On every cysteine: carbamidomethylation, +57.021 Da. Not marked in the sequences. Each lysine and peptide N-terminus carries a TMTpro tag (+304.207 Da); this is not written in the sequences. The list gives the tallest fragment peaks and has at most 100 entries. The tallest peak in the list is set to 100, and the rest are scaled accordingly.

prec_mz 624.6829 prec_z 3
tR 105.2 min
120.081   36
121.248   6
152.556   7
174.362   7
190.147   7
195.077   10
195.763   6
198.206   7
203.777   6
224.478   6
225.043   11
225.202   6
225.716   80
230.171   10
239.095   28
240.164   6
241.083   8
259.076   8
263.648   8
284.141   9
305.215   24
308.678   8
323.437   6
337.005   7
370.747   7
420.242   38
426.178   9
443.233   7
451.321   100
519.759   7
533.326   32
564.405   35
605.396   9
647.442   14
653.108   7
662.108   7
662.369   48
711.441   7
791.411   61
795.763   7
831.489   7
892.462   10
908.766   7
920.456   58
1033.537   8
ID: DLEEEIQM(ox)LK (confidence 99%)
Modified residues: oxidation on M8
Chemical formula: C69[13C]14H140N14[15N]4O27S
Monoisotopic mass: 1871.0207 Da
Precursor mass error: +3.3 ppm
Matched intensity: 54%
Bonds covered: 9 of 9
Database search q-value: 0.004
Taxon: Rattus norvegicus
Observed mass: 1871.027 Da
Stretches of unproven order: none
Fragment matches: 451.321 = y1; 564.405 = y2; 711.441 = y3; 420.242 = b1; 533.326 = b2; 662.369 = b3; 791.411 = b4; 920.456 = b5; 1033.537 = b6; 647.442 = y3-CH4SO; 892.462 = a5; 305.215 = cleaved tag

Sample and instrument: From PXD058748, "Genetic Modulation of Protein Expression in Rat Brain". The origin of the sample is Rattus norvegicus. Conditions of this sample: material: whole brain. Digestion enzyme: trypsin. Note that the data were acquired on Orbitrap Fusion with HCD fragmentation.